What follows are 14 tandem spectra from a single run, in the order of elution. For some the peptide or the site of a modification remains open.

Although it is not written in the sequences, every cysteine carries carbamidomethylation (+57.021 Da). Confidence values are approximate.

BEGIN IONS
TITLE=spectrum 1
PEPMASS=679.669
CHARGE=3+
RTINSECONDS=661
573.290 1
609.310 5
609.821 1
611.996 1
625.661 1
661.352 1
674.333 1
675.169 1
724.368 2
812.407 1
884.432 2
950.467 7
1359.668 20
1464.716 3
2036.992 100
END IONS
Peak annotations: y5 573.290, y8 +PVD 884.432, y14^2 812.407, b13 1464.716, b13-17^2 724.368
What it could be:
1. DAQVKPEQEKPVDPEAEK, 0.60

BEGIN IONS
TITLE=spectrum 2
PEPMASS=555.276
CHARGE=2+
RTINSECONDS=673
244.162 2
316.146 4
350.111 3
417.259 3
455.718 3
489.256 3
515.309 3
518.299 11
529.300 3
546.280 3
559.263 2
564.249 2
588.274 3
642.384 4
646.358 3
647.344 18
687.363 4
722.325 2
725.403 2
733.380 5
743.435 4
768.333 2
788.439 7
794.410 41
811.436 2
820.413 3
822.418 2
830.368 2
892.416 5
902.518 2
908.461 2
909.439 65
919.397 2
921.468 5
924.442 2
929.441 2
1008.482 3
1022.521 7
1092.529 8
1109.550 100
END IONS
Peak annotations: y3 +NKR 417.259, y4 +T 518.299, y5 +E 647.344, y6 +F 794.410, y7 +D 909.439, y8 +L 1022.521, b3 +SLD 316.146, y7-17 892.416, prec-18^2 546.280, prec 1109.550
What it could be:
1. SLDFETNKR, 0.99
Chemical formula: C47H76N14O17; Bond coverage: 6 of 8; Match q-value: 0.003; Peptide ends: one end was not made by the enzyme

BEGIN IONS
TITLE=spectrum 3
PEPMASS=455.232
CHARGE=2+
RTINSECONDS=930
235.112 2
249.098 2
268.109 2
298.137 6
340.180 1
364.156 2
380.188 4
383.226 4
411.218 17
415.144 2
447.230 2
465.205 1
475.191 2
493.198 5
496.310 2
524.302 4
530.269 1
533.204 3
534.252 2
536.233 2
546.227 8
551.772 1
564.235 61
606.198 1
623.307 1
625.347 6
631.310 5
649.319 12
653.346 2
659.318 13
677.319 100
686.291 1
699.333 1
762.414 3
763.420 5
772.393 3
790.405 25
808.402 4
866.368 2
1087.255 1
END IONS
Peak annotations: b3 +EHP 364.156, b4 +E 493.198, b5 +A 564.235, b6 +I 677.319, b7 +I 790.405, y6-18 625.347, y7-18 762.414, b2-18 249.098, b4-18 475.191, b5-18 546.227, b7-18 772.393, a4 465.205, a6 649.319, int. PEA 298.137, int. PEAI 411.218, int. PEAII 524.302
What it could be:
1. EHPEAIIT, 0.98
Chemical formula: C40H64N10O14; Bond coverage: 5 of 7; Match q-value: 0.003; Peptide ends: one end was not made by the enzyme

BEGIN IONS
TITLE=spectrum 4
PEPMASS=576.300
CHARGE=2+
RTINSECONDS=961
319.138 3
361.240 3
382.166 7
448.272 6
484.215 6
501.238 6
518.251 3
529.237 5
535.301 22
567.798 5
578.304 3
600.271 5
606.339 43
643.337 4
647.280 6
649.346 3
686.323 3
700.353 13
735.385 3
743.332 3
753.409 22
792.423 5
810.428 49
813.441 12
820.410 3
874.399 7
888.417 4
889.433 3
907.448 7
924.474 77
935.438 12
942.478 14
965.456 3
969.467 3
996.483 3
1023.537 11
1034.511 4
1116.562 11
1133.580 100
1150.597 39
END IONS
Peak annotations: y3 +TLK 361.240, y4 +S 448.272, y5 +S 535.301, y6 +A 606.339, y7 +F 753.409, y8 +G 810.428, y9 +N 924.474, y10 +V 1023.537, y8-18 792.423, y9-17 907.448, b4-17 382.166, b5-17 529.237, b6-17 600.271, b7-18 686.323, b9-18 874.399, int. NGF 319.138
What it could be:
1. QVNGFASSTLK, 0.99
Chemical formula: C50H82N14O17; Bond coverage: 8 of 10; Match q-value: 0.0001; Peptide ends: one end was not made by the enzyme

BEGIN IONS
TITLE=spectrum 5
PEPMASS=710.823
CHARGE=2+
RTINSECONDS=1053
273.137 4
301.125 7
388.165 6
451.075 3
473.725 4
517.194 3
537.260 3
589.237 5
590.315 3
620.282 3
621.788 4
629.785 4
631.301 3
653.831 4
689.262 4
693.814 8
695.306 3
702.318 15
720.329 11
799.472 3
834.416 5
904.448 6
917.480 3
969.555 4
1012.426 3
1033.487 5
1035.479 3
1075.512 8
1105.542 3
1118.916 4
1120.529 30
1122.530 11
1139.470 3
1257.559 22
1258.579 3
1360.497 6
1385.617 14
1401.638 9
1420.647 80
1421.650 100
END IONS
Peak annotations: y6 720.329, y8 +AI 904.448, y9 +E 1033.487, y10 +S 1120.529, y11 +H 1257.559, b2 +YH 301.125, b3 +S 388.165, b4 +E 517.194, y5-18 589.237, y11-18^2 620.282, a2 273.137, prec-17^2 702.318, prec 1420.647, prec M+1 1421.650
What it could be:
1. YHSEAILMDDAR, 0.65

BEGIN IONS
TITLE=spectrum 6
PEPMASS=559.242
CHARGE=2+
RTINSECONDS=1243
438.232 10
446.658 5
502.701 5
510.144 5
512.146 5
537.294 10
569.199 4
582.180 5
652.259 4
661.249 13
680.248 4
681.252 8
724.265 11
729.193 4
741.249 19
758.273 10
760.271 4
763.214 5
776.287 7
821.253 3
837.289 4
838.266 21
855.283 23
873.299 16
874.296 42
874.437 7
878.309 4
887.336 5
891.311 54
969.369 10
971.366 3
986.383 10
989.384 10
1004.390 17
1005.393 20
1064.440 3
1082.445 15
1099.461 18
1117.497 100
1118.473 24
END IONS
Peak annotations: y4 438.232, y5 +V 537.294, y7 +D[Cation:Fe]A 776.287, y8 +D 891.311, y9 +I 1004.390, y9^2 502.701, b4 510.144, b6 +AV 680.248, b9 +AYG 971.366, y7-18 758.273, y8-18 873.299, y8-17 874.296, y9-18 986.383, y9 M+1 1005.393
What it could be:
1. LIDDAVAYGK plus an iron(III) ion in place of three protons (+52.911 Da), site not determined, 0.90

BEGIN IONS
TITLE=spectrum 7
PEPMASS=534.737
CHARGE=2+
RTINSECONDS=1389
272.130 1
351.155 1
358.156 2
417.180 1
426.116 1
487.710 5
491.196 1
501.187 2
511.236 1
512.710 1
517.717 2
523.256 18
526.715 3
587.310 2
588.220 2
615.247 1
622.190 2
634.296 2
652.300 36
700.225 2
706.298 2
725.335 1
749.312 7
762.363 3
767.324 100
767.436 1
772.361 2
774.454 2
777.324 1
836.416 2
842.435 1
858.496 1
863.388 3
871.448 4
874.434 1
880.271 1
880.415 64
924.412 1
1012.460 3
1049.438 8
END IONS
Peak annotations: y4 523.256, y5 +E 652.300, y6 +D 767.324, y7 +L 880.415, b4 417.180, y2-17 272.130, y5-18 634.296, y6-18 749.312, y7-17 863.388, b6-18 615.247, int. LDE 358.156
What it could be:
1. GMLDESFNR, 0.99
Chemical formula: C44H69N13O16S; Bond coverage: 4 of 8; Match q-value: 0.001; Peptide ends: one end was not made by the enzyme

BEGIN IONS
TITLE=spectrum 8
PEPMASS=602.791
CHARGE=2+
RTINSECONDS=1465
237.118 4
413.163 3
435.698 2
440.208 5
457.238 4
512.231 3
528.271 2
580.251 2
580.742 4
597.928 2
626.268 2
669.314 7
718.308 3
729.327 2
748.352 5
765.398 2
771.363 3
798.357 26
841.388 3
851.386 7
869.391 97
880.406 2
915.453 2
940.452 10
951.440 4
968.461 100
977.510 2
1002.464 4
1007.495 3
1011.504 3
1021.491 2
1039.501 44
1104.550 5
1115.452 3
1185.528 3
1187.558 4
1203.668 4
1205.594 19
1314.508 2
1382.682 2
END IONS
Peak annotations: y2 +AF 237.118, y7 748.352, b4 457.238, b6 +PD 669.314, b7 +E 798.357, b8 +A 869.391, b9 +V 968.461, b10 +A 1039.501, b4-17 440.208, b8-18 851.386, b9-17 951.440, b10-18 1021.491, a10 1011.504, int. PDEA 413.163, int. PDEAV 512.231
What it could be:
1. KDVNPDEAVAF, 0.99
Chemical formula: C53H81N13O19; Bond coverage: 6 of 10; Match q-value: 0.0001; Peptide ends: one end was not made by the enzyme

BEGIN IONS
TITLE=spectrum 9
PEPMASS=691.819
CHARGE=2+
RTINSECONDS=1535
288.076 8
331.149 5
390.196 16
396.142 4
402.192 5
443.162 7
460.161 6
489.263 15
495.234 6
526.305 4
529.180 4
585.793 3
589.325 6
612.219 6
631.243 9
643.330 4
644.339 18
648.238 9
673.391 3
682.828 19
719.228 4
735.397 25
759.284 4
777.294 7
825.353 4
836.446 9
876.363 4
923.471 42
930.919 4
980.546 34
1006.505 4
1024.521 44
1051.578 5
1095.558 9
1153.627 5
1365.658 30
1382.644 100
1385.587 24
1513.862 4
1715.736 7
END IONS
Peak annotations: y4 390.196, y5 +V 489.263, y7 +FV 735.397, y8 +T 836.446, y9 +S 923.471, y10 +T 1024.521, y11 +A 1095.558, b3 +N[Deamidated]GD 288.076, b5 +AT 460.161, b7 +ST 648.238, y10-18 1006.505, b6-18 529.180, b8-18 777.294, b9-18 876.363
What it could be:
1. N[Deamidated]GDATSTFVVAGDK, 0.98
Chemical formula: C58H91N15O24; Bond coverage: 7 of 13; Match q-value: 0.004

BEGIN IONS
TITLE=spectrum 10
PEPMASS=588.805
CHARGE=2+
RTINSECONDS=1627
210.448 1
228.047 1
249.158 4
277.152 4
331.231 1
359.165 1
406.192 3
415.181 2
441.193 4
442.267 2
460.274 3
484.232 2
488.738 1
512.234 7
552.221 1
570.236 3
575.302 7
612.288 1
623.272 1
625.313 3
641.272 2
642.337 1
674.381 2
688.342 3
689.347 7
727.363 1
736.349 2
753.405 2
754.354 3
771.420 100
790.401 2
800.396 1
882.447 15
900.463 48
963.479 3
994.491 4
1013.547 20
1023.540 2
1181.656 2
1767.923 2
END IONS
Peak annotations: y3 +ALK 331.231, y4 +E 460.274, y5 +D 575.302, y6 +V 674.381, y7 +P 771.420, y8 +E 900.463, y9 +L 1013.547, b2 +YL 277.152, b3 +E 406.192, y4-18 442.267, y7-18 753.405, y8-18 882.447, a2 249.158, int. VDEA 415.181, int. EPVD 441.193, int. PVDEA 512.234, int. PVDEAL 625.313
What it could be:
1. YLEPVDEALK, 0.99
Chemical formula: C54H85N11O18; Bond coverage: 7 of 9; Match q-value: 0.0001; Peptide ends: one end was not made by the enzyme

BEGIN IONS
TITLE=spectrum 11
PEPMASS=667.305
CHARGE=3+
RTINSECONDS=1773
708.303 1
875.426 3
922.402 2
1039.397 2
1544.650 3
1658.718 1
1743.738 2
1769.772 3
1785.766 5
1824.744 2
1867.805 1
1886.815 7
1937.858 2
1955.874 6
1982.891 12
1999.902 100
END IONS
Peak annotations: y17 1785.766, y18 +T 1886.815, prec 1999.902
What it could be:
1. ITELEGLQTSGADEITAAK with an iron(III) ion in place of three protons (+52.911 Da); the site is not settled, 0.30

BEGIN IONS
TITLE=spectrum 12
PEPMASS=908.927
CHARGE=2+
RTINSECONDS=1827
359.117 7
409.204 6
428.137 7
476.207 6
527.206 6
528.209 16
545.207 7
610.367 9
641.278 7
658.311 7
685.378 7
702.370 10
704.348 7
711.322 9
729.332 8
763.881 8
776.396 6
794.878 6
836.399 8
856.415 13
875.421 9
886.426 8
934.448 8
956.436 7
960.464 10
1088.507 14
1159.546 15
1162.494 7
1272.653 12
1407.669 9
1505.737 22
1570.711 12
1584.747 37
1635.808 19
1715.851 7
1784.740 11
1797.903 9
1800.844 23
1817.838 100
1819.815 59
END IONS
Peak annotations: y6 702.370, y8 +EE 960.464, y9 +Q 1088.507, y10 +A 1159.546, y11 +L 1272.653, b3 +DNE 359.117, b5 +SV 545.207, b6 +L 658.311, b7 +A 729.332, b4-18 428.137, b5-18 527.206, b6-17 641.278, b7-18 711.322
What it could be:
1. DNESVLAQEEQELNKA, 0.90
Chemical formula: C74H121N21O32; Bond coverage: 6 of 15; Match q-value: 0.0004; Peptide ends: one end was not made by the enzyme

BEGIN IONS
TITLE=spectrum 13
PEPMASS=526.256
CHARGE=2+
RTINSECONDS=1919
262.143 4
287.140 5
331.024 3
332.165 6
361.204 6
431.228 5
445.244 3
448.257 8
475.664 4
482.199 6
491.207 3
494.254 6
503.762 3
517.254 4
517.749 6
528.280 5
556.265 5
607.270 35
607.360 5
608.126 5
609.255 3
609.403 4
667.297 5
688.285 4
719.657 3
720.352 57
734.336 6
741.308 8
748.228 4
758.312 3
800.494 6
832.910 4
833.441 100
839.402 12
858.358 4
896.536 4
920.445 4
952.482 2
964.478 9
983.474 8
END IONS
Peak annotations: y2 +DK 262.143, y3 +V 361.204, y5 +DM 607.270, y6 +L 720.352, y7 +L 833.441, y8 +M 964.478, b3 +SML 332.165, b4 +L 445.244, prec-18^2 517.254, prec-17^2 517.749
What it could be:
1. SMLLDMVDK, 0.99
Chemical formula: C44H78N10O15S2; Bond coverage: 6 of 8; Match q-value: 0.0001; Peptide ends: one end was not made by the enzyme

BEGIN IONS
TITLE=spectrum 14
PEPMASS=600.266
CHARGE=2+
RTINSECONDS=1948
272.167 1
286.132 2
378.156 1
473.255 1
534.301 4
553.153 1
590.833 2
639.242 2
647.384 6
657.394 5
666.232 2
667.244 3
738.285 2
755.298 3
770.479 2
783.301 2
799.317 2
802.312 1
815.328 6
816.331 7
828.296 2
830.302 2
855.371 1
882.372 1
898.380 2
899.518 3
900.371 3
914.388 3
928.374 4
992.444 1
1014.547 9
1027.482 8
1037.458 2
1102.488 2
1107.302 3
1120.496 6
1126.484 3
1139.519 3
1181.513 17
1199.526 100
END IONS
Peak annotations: y2 +PR 272.167, y4 +YV 534.301, y5 +L 647.384, y6 +D[Cation:Fe] 815.328, y7 +V 914.388, y8 +L 1027.482, b5 553.153, b6 +L 666.232, b8 +YV 928.374, a8 900.371, prec 1199.526
What it could be:
1. GDLVDLYVPR + an iron(III) ion in place of three protons (+52.911 Da) (site open), 0.90

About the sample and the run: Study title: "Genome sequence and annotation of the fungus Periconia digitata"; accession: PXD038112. The sample was sourced from Periconia digitata. Mycelium ground in liquid nitrogen, sequential Tris/NaCl/urea/guanidine extraction, reduction, alkylation, trypsin digestion, C18 cleanup; nanoUHPLC timsTOF Pro PASEF DDA, Aurora C18 column, 57 min gradient. Sample conditions: strain: Y3 (CNCM I-4278); material: mycelium. The sample was digested using trypsin. Acquisition was done on timsTOF Pro.